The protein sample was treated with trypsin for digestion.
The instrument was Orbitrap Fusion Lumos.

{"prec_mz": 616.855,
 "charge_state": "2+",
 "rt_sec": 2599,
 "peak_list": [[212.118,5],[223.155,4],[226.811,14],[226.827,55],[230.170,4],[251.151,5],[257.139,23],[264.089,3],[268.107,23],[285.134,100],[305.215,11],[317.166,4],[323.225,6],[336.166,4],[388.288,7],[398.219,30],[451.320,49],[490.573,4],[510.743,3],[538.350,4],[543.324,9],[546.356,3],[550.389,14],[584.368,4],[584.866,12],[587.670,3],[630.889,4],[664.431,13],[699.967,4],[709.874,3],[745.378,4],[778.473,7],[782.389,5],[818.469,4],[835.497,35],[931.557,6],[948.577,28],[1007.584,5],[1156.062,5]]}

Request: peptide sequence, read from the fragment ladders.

At charge 2+, a precursor m/z of 616.855 gives a neutral mass of 1231.695 Da.

Series: y; read from: C-terminus; start: water plus a proton (19.018):
y1 451.320: +432.302 = K(+304.21)
y2 550.389: +99.069 = V
y3 664.431: +114.042 = N
y4 778.473: +114.042 = N
y5 835.497: +57.024 = G
y6 948.577: +113.080 = L/I
Difference between MH+ and the last y ion: 284.13 = a mass that would fit F + H

The b-ion series, read from the N-terminus, with a start of 1.007 (one proton):
b2 285.134: +284.127 = a mass that would fit F + H
b3 398.219: +113.085 = L/I
b(n) 782.389: +384.170 = a gap that this step does not resolve
The last b ion falls 432.30 short of MH+ minus water, which corresponds to K(+304.21)

Combined: (284.127 Da)LGNNVK[TMTpro]. These steps give only the mass of each gap. L = Leu or Ile.

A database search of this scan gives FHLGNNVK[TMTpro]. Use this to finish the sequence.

284.127: FH, 284.127 by calculation
Total: 1231.700 Da calculated, 1231.695 Da from the precursor.

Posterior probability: 99%
Annotation: 285.134 is b2+, 451.320 is y1+, 835.497 is y5+, 398.219 is b3+, 948.577 is y6+, 257.139 is a2+, 550.389 is y2+, 664.431 is y3+, 305.215 is cleaved tag, 543.324 is y7++, 778.473 is y4+, 931.557 is y6-NH3+, 251.151 is internal HL, 782.389 is b7+, 223.155 is internal HL-CO, 818.469 is y5-NH3+